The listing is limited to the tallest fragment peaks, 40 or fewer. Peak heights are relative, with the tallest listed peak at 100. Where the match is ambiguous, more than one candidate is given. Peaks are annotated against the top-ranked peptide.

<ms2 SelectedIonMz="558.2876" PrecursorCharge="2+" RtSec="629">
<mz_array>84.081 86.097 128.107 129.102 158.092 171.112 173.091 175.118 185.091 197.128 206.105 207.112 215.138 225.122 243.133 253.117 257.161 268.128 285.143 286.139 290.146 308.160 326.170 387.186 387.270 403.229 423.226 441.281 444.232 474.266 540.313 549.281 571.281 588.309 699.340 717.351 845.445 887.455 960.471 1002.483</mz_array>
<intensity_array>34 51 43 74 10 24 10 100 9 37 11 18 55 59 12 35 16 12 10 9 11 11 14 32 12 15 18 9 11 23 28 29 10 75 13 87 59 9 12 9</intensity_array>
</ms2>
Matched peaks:
84.08,immonium K-NH3
86.10,immonium L/I
128.11,a1+
158.09,y1-NH3+
175.12,y1+
243.13,a2+
253.12,b2-H2O+
290.15,y2+
403.23,y3+
423.23,y7++
474.27,y4+
549.28,precursor-H2O++
571.28,y5-NH3+
588.31,y5+
699.34,y6-H2O+
717.35,y6+
845.45,y7+
960.47,y8+
What it could be:
1. [Acetyl]-LDKENAIDR 0.45
2. [Acetyl]-LDKENALDR 0.45

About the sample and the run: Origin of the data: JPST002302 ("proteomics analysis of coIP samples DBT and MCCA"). Source species: Mus musculus. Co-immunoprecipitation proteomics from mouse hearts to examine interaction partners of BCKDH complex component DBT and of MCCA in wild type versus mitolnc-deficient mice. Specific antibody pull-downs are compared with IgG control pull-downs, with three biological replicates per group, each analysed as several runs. Recorded for this sample: genotype: wild type; treatment: anti-MCCA antibody pull-down. Digestion protease: trypsin. Instrument = Q Exactive; fragmentation = HCD.